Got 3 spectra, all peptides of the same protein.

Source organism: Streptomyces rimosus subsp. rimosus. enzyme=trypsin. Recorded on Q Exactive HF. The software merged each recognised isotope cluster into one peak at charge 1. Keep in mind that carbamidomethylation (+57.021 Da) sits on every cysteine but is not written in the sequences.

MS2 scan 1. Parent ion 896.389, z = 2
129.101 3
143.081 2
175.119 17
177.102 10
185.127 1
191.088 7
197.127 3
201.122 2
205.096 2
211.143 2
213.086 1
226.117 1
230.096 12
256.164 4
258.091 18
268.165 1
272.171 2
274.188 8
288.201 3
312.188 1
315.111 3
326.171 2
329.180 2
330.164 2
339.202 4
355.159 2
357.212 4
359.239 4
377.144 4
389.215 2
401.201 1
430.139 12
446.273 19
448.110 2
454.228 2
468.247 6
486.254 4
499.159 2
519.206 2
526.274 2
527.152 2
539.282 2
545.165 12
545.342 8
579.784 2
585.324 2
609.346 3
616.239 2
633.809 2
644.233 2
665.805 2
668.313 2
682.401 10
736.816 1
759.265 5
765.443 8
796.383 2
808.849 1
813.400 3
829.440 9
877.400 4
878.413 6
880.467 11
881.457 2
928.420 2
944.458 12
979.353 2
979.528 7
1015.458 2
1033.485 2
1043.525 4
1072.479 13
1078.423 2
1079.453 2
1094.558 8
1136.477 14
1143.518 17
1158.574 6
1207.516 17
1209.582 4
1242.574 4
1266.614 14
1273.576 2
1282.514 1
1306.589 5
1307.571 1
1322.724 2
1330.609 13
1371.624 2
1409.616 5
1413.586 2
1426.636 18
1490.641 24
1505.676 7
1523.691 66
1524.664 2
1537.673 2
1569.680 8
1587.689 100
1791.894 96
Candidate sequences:
- GFPCGDDVDM[Oxidation]HVSALR, very high, 99%
Identified fragments: 175.119 -> y1, 177.102 -> a2, 205.096 -> b2, 288.201 -> y2, 315.111 -> PCG internal, 359.239 -> y3, 430.139 -> PCGD internal, 446.273 -> y4, 519.206 -> b5, 545.165 -> PCGDD internal, 545.342 -> y5, 579.784 -> y10++, 633.809 -> y12-CH4SO++, 644.233 -> PCGDDV internal, 665.805 -> y12++, 682.401 -> y6, 736.816 -> y13-H2O++, 765.443 -> y7-CH4SO, 829.440 -> y7, 880.467 -> y8-CH4SO, 944.458 -> y8, 979.528 -> y9-CH4SO, 1043.525 -> y9, 1094.558 -> y10-CH4SO, 1158.574 -> y10, 1209.582 -> y11-CH4SO, 1266.614 -> y12-CH4SO, 1273.576 -> y11, 1282.514 -> b12-CH4SO, 1330.609 -> y12, 1426.636 -> y13-CH4SO, 1490.641 -> y13, 1523.691 -> y14-CH4SO, 1569.680 -> y14-H2O, 1587.689 -> y14

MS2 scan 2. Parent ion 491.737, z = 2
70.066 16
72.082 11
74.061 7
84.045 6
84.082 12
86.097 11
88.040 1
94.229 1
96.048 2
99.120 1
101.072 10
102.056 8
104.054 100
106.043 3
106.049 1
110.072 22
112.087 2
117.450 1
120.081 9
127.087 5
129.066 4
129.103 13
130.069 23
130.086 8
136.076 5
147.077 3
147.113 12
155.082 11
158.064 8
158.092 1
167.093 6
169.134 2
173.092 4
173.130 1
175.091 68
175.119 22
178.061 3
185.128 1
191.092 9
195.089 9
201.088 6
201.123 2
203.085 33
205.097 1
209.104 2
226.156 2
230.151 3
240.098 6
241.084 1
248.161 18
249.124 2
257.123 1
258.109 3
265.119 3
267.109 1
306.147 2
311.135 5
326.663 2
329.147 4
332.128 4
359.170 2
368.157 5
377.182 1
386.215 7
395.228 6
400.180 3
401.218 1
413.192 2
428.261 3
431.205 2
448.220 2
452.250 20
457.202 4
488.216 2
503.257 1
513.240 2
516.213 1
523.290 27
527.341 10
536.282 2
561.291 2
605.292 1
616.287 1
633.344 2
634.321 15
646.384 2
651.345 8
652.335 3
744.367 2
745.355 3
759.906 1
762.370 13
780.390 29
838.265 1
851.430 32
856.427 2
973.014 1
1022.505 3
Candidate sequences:
- MAEQAGFTK, very high, 99%
Identified fragments: 74.061 -> imm T, 84.045 -> imm E-H2O, 84.082 -> imm K-NH3, 101.072 -> imm Q, 102.056 -> imm E, 104.054 -> imm M, 120.081 -> imm F, 129.066 -> AG internal, 129.103 -> y1-H2O, 130.086 -> y1-NH3, 147.113 -> y1, 173.092 -> AE-CO internal, 175.091 -> a2, 201.088 -> AE internal, 203.085 -> b2, 205.097 -> GF internal, 230.151 -> y2-H2O, 240.098 -> EQ-H2O internal, 248.161 -> y2, 249.124 -> FT internal, 257.123 -> QAG internal, 258.109 -> EQ internal, 306.147 -> GFT internal, 311.135 -> AEQ-H2O internal, 329.147 -> AEQ internal, 332.128 -> b3, 377.182 -> AGFT internal, 395.228 -> y3, 400.180 -> AEQA internal, 452.250 -> y4, 523.290 -> y5, 633.344 -> y6-H2O, 634.321 -> y6-NH3, 651.345 -> y6, 762.370 -> y7-H2O, 780.390 -> y7, 851.430 -> y8

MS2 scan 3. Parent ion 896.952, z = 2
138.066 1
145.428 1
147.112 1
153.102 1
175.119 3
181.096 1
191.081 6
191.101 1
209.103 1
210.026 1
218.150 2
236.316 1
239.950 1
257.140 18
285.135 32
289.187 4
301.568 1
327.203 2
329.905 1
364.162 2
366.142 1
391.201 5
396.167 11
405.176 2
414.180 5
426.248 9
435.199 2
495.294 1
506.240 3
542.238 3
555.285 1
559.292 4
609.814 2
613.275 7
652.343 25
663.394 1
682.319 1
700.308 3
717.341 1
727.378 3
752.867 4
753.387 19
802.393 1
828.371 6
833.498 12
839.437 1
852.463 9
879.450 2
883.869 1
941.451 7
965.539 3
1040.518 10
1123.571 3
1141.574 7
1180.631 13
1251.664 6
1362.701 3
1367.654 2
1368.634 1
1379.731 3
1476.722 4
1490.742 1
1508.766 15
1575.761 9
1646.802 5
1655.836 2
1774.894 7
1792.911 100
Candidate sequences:
- HFEQASQLVTPEHAAK, very high, 99%
Identified fragments: 147.112 -> y1, 209.103 -> HA internal, 218.150 -> y2, 257.140 -> a2, 285.135 -> b2, 289.187 -> y3, 364.162 -> PEH internal, 396.167 -> b3-H2O, 405.176 -> FEQ internal, 414.180 -> b3, 426.248 -> y4, 435.199 -> PEHA internal, 506.240 -> PEHAA internal, 542.238 -> b4, 555.285 -> y5, 613.275 -> b5, 652.343 -> y6, 700.308 -> b6, 752.867 -> b13++, 753.387 -> y7, 828.371 -> b7, 852.463 -> y8, 941.451 -> b8, 965.539 -> y9, 1040.518 -> b9, 1123.571 -> b10-H2O, 1141.574 -> b10, 1180.631 -> y11, 1251.664 -> y12, 1362.701 -> y13-NH3, 1367.654 -> b12, 1379.731 -> y13, 1490.742 -> y14-H2O, 1508.766 -> y14, 1575.761 -> b14, 1646.802 -> b15, 1655.836 -> y15, 1792.911 -> precursor

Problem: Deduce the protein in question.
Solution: F420-dependent glucose-6-phosphate dehydrogenase (fgd4, A0ABY3YWL5).

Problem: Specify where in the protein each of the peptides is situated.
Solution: MAEQAGFTK (24-32), HFEQASQLVTPEHAAK (251-266), GFPCGDDVDMHVSALR (267-282).

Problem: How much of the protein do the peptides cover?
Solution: 41 of 318 residues, which is 13%.